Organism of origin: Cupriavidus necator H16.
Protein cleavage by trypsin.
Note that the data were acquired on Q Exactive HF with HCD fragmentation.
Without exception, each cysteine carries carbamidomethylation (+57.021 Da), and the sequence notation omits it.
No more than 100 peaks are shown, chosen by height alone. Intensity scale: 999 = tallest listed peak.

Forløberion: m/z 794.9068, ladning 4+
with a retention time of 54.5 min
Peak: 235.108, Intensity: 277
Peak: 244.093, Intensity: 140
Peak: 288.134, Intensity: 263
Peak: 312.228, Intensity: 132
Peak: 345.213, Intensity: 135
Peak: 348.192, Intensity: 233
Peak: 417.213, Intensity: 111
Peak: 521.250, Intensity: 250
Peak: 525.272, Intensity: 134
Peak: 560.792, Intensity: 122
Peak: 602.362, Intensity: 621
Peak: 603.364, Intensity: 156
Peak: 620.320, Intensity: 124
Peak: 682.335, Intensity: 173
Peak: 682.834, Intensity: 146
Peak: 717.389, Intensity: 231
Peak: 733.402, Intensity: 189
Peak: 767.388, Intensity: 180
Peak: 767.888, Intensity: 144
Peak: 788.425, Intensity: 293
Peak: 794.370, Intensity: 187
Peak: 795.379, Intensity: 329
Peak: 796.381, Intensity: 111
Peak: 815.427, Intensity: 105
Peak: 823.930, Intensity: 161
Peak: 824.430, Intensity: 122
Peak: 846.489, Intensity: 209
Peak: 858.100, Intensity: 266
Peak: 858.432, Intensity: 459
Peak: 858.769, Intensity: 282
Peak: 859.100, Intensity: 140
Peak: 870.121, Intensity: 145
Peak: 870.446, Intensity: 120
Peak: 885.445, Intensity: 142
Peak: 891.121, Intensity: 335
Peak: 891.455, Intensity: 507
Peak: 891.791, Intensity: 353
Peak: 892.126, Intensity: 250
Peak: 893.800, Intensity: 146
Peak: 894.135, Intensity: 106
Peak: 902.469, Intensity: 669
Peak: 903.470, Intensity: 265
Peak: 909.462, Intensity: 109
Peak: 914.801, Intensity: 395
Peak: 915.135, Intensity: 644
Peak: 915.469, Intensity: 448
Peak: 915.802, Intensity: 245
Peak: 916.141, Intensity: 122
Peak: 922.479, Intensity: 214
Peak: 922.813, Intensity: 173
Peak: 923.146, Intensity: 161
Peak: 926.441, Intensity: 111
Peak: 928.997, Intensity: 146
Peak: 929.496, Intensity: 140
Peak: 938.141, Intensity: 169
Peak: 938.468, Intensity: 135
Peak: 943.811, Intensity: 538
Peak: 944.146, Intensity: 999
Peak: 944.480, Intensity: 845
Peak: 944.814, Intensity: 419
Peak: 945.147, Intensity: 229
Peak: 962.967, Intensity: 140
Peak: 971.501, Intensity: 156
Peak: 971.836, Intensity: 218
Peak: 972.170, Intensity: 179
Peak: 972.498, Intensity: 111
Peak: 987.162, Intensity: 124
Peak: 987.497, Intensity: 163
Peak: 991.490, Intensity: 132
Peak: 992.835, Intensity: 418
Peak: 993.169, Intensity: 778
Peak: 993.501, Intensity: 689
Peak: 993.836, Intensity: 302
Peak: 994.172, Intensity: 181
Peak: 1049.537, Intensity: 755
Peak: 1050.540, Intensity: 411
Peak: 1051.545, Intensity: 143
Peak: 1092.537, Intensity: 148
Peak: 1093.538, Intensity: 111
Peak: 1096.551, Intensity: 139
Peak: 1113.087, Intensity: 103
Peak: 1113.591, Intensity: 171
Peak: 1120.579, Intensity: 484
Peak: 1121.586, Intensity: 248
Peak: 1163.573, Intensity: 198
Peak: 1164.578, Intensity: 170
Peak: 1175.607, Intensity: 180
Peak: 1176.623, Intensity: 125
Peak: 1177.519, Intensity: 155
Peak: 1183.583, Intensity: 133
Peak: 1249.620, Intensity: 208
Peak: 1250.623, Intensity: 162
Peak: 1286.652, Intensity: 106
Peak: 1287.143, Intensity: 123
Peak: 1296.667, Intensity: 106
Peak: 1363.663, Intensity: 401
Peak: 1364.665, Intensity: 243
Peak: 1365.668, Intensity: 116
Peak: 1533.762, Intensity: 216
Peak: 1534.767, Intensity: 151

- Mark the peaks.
  345.21 y3 +PTK, 602.36 y5 +TR, 717.39 y6 +D, 788.43 y7 +A, 902.47 y8 +N, 1049.54 y9 +F, 525.27 y9^2, 1120.58 y10 +A, 560.79 y10^2, 1249.62 y11 +E, 417.21 y11^3, 1363.66 y12 +N, 682.34 y12^2, 1533.76 y14 +GL, 767.39 y14^2, 823.93 y15^2 +L, 929.00 y17^2 +PI, 1113.09 y20^2 +PRD, 1286.65 y23^2 +EM(+15.99)A, 858.10 y23^3, 891.12 y24^3 +V, 914.80 y25^3 +A, 943.81 y26^3 +S, 992.84 y27^3 +F, 348.19 b3 +SLF, 885.45 y8-NH3, 235.11 int. FS, 244.09 int. NE, 603.36 y5 isotope, 682.83 y12^2 isotope, 767.89 y14^2 isotope, 824.43 y15^2 isotope, 858.43 y23^3 isotope, 858.77 y23^3 2nd isotope, 859.10 y23^3 3rd isotope, 891.46 y24^3 isotope, 891.79 y24^3 2nd isotope, 892.13 y24^3 3rd isotope, 903.47 y8 isotope, 915.14 y25^3 isotope, 915.47 y25^3 2nd isotope, 915.80 y25^3 3rd isotope, 929.50 y17^2 isotope, 944.15 y26^3 isotope, 944.48 y26^3 2nd isotope, 944.81 y26^3 3rd isotope, 993.17 y27^3 isotope, 993.50 y27^3 2nd isotope, 993.84 y27^3 3rd isotope, 1050.54 y9 isotope, 1051.55 y9 2nd isotope, 1113.59 y20^2 isotope, 1121.59 y10 isotope, 1250.62 y11 isotope, 1287.14 y23^2 isotope, 1364.67 y12 isotope, 1365.67 y12 2nd isotope, 1534.77 y14 isotope

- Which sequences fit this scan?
  SLFSAVEM(+15.99)APRDPILGLNEAFNADTRPTK, 99%